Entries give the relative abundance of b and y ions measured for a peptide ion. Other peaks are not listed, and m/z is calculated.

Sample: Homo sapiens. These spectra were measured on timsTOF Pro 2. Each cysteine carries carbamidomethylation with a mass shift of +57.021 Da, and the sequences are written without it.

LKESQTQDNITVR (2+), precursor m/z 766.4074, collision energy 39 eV
371.229	78 "b3"
458.261	100 "b4"
488.319	9 "y4"
602.362	55 "y5"
687.367	57 "b6"
717.389	54 "y6"
815.426	58 "b7"
845.448	81 "y7"
930.453	37 "b8"
946.495	82 "y8"
1074.554	66 "y9"
1157.580	62 "b10"
1161.586	57 "y10"
1290.628	36 "y11"
1357.696	56 "b12"

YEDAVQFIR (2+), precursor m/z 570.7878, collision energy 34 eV
408.140	54 "b3"
435.271	31 "y3"
479.177	37 "b4"
563.330	73 "y4"
662.398	36 "y5"
733.436	48 "y6"
848.462	100 "y7"
977.505	63 "y8"

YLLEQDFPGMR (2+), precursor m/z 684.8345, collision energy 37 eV
277.155	41 "b2"
363.181	36 "y3"
390.239	39 "b3"
460.234	100 "y4"
607.302	34 "y5"
722.329	25 "y6"
762.367	23 "b6"
850.388	41 "y7"
979.430	79 "y8"
1092.514	36 "y9"
1205.598	20 "y10"

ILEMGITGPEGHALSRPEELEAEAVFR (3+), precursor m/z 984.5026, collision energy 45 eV
356.218	34 "b3"
544.280	47 "b5"
621.336	41 "y5"
657.364	43 "b6"
692.373	33 "y6"
758.412	47 "b7"
766.889	55 "y13++"
823.431	29 "y14++"
858.949	43 "y15++"
927.479	52 "y16++"
934.499	51 "y8"
955.990	70 "y17++"
1009.504	44 "b19++"
1063.542	55 "y9"
1069.037	63 "y19++"
1097.548	100 "y20++"
1098.550	44 "b11"
1148.072	67 "y21++"
1204.614	32 "y22++"
1233.125	73 "y23++"
1235.609	19 "b12"
1289.637	8 "y11"
1298.645	41 "y24++"
1363.166	23 "y25++"
1389.194	40 "b26++"